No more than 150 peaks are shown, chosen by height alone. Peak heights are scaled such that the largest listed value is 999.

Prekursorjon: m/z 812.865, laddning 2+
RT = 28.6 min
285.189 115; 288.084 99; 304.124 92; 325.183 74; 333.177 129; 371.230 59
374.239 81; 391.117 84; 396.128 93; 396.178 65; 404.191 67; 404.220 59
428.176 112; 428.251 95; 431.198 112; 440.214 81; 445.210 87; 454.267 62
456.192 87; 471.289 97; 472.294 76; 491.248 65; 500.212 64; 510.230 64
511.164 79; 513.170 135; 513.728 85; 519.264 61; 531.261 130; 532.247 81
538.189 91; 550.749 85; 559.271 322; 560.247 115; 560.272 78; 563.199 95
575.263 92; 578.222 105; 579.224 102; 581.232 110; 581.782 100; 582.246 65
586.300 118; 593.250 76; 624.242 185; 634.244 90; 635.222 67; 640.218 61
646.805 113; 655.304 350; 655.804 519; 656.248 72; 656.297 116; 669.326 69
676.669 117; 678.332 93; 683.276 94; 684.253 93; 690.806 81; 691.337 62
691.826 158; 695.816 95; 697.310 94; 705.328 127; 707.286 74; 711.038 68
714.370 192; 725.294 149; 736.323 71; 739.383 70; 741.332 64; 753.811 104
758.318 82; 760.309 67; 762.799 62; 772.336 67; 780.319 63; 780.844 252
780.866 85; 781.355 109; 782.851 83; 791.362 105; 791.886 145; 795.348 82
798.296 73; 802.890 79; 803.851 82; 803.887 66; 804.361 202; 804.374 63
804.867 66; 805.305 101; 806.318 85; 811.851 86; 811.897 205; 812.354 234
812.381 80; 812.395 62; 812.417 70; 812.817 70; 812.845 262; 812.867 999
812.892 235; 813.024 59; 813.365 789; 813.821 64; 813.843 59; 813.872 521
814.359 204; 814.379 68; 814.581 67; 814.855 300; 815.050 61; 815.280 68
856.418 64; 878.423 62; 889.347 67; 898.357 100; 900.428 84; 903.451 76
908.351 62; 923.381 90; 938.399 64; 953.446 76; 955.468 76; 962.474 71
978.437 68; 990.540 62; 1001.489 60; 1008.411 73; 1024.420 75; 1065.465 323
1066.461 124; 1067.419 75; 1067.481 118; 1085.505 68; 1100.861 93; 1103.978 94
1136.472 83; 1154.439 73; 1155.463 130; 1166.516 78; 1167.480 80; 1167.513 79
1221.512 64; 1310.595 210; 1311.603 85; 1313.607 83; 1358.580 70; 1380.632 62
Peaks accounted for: precursor^2 = 812.867; precursor^2+i = 813.365; precursor^2+2i = 813.872; precursor-17^2 = 804.361; y_6 = 714.370; b_5 = 624.242; b_6 = 725.294; b_5-64 = 560.247; y_4 = 471.289; b_3 = 396.128; precursor-64^2 = 780.866; y_8 = 900.428; precursor-18^2 = 803.851; y_3 = 374.239; b_4 = 511.164; b_6-18 = 707.286; b_10 = 1154.439; precursor^2+3i = 814.379; precursor-17^2+i = 804.867; y_4-17 = 454.267; y_9 = 1001.489
Top hit: [Gln->pyro-Glu]-QHM[Oxidation]DITGEENPLNK [90%]
PTMs: cyclisation to pyroglutamate on the N-terminus and oxidation on M3
Calculated monoisotopic mass: 1623.7199 Da
Bond coverage: 7 of 13
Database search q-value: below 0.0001
Source protein: Aminopeptidase B (RNPEP, Q9H4A4)
Position in protein: 381-394
Species: Homo sapiens
Order taken from the database: Q1-M3, G7-E8, E9-N10, L12-K14

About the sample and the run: Sample source (organism): Homo sapiens. The sample: material: esophagogastric junction tissue. Proteins were cut into peptides with trypsin. Mass spectrometer: autoflex.